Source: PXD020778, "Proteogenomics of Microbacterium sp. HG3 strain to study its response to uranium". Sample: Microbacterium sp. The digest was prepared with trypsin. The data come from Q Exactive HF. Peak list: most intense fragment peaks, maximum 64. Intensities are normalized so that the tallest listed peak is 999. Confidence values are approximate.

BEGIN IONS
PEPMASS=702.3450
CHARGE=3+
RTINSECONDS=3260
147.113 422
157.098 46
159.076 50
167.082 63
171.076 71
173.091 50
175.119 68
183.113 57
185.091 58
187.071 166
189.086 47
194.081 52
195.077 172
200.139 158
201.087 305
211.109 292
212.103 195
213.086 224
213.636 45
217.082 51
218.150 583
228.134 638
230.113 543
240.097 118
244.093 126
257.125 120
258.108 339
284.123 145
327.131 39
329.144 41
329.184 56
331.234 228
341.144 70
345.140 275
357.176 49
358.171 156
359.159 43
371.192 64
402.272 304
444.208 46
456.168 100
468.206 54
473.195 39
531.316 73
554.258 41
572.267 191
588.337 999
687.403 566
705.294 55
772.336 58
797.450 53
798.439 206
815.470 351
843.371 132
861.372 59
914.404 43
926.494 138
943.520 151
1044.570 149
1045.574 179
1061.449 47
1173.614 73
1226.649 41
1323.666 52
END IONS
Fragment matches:
y(1) 147.113
y(2) 218.150
y(3) 331.234
y(4) 402.272
y(5) 531.316
y(6) 588.337
y(7) 687.403
y(8) 815.470
y(9) 943.520
y(10) 1044.570
y(11) 1173.614
b(2) 228.134
b(3) 329.184
b(4) 444.208
b(5) 572.267
b(8) 861.372
b(10) 1061.449
y(8)-H2O 797.450
y(8)-NH3 798.439
y(9)-NH3 926.494
y(12)-H2O 1226.649
b(2)-NH3 211.109
b(5)-H2O 554.258
b(7)-H2O 772.336
b(8)-H2O 843.371
b(9)-H2O 914.404
a(2) 200.139
internal VG 157.098
internal SA 159.076
internal AE-CO 173.091
internal GE 187.071
internal TD-CO 189.086
internal AE 201.087
internal QT-H2O 212.103
internal TD 217.082
internal QT 230.113
internal GEA-H2O 240.097
internal DQ 244.093
internal QQ 257.125
internal GEA 258.108
internal QTD-H2O 327.131
internal ETQ-H2O 341.144
internal QTD 345.140
internal VGEA 357.176
internal TQQ 358.171
internal ETQ 359.159
internal GEAL 371.192
y(10) iso1 1045.574
Peptide candidates:
- VQTDQMSAAETQQVGEALAK | 99%
Share of listed intensity explained: 88% | Bond coverage: 16 of 19 | Protein: Protein-export membrane protein SecF (secF, A0AAD3ZZW4) | Location: 97-116 | Measured neutral mass: 2104.013 Da | Order not shown by the fragments: V1-Q2, M6-A8